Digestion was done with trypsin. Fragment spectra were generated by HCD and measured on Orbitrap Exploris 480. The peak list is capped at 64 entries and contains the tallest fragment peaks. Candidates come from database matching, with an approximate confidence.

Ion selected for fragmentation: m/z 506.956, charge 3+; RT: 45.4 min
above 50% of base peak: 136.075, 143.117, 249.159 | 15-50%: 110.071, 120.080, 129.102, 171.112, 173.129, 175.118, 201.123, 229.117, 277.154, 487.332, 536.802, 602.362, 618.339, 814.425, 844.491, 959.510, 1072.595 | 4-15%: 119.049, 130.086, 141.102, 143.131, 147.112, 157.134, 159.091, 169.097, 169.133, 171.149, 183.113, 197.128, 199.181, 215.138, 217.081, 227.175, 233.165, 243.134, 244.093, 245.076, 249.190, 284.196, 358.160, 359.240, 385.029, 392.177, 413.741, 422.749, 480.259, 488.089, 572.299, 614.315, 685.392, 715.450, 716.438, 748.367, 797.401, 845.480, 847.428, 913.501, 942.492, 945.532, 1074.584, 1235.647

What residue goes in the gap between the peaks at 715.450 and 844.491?
A difference of 129.041 is observed; it matches glutamate (E), residue mass 129.043.

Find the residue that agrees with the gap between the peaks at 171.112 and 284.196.
The difference is 113.084, which corresponds to leucine or isoleucine (L/I), residue mass 113.084.

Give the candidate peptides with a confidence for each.
GIIYLDEIDKIAR [near certain]

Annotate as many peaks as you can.
* 143.117 = a2
* 136.075 = Y immonium
* 249.159 = int(IY-CO)
* 959.510 = y8
* 1072.595 = y9
* 171.112 = b2
* 277.154 = int(IY)
* 602.362 = y5
* 536.802 = y9^2
* 844.491 = y7
* 175.118 = y1
* 487.332 = y4
* 618.339 = y10^2
* 229.117 = int(LD)
* 201.123 = int(LD-CO)
* 715.450 = y6
* 480.259 = y8^2
* 215.138 = int(EI-CO)
* 199.181 = int(II-CO)
* 358.160 = int(LDE)
* 243.134 = int(EI)
* 217.081 = int(DE-CO)
* 359.240 = y3
* 392.177 = int(YLD)
* 1235.647 = y10
* 422.749 = y7^2
* 572.299 = b10-NH3^2
* 413.741 = y7-H2O^2
* 942.492 = y8-NH3
* 227.175 = int(II)
* 284.196 = b3
* 245.076 = int(DE)

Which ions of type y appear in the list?
y1, y3, y4, y5, y6, y7, y8, y9 and y10.

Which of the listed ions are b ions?
b2 and b3.

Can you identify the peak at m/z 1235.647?
m/z 1235.647 is identified as y10, representing the last 10 residues (YLDEIDKIAR), charge 1+.

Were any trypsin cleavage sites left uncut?
Number missed: 1, directly after K10.